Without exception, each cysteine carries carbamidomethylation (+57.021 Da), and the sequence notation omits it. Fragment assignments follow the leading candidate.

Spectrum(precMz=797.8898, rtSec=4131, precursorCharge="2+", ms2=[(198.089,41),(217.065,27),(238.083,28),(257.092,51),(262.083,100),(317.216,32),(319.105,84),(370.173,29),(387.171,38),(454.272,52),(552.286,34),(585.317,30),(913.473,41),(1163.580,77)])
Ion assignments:
262.083	b2
319.105	b3
1163.580	y10
454.272	y4
317.216	y3
585.317	y5
Peptide candidates:
* M(ox)NGLSYSQLMHGLK	90%
Precursor mass error: +0.4 ppm
Share of listed intensity explained: 56%
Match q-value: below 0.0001
Organism: Streptococcus pneumoniae
Precursor neutral mass: 1593.765 Da

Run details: Species in the dataset: Streptococcus pneumoniae TIGR4 and Streptococcus pneumoniae D39. Sample details: strain: TIGR4; genotype: wild type; material: cell lysate; extract: size-exclusion fractions 4-5, >10 kDa, SDS-PAGE band. Digested with trypsin. Source instrument: Q Exactive HF.